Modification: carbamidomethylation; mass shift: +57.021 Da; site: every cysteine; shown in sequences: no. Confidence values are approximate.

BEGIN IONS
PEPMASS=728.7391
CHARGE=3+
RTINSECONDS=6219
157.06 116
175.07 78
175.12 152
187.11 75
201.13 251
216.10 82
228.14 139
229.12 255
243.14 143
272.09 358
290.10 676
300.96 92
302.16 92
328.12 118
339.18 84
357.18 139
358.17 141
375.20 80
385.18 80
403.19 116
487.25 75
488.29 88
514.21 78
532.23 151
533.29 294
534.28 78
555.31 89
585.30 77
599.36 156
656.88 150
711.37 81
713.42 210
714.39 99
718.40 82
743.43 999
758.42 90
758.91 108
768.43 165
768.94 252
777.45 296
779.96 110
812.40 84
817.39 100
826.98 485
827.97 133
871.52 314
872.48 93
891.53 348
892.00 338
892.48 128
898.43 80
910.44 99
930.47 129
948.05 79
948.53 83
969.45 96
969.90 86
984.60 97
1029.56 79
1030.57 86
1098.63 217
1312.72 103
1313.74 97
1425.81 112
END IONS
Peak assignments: 175.12 y1; 533.29 y4; 743.43 y6; 871.52 y7; 984.60 y8; 1098.63 y9; 599.36 y10(2+); 1312.72 y11; 656.88 y11(2+); 1425.81 y12; 713.42 y12(2+); 777.45 y13(2+); 826.98 y14(2+); 948.05 y16(2+); 175.07 b2; 290.10 b3; 403.19 b4; 532.23 b5; 948.53 b17(2+); 768.43 y13-H2O(2+); 768.94 y13-NH3(2+); 157.06 b2-H2O; 272.09 b3-H2O; 514.21 b5-H2O; 969.45 b9-H2O; 201.13 int DL-CO; 228.14 int VQ; 229.12 int DL; 243.14 int LE; 357.18 int EVQ; 358.17 int DLE
Call: SSDLEVQLDVNLKPLPFNR
Posterior probability: 0.99
Molecular formula: C97H158N26O31; Calculated mass: 2183.1586 Da; Precursor mass error: +16.9 ppm; Share of listed intensity explained: 66%; Bond coverage: 15 of 18; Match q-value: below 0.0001; Observed mass: 2183.195 Da; Order not shown by the fragments: P14-L15, P16-F17

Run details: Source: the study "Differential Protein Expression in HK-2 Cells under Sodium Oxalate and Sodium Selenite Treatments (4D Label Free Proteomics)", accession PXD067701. Source species: Homo sapiens. The sample: strain: HK-2; material: cells. Proteins were subjected to digestion with trypsin. MS instrument: Q Exactive | fragmentation: HCD.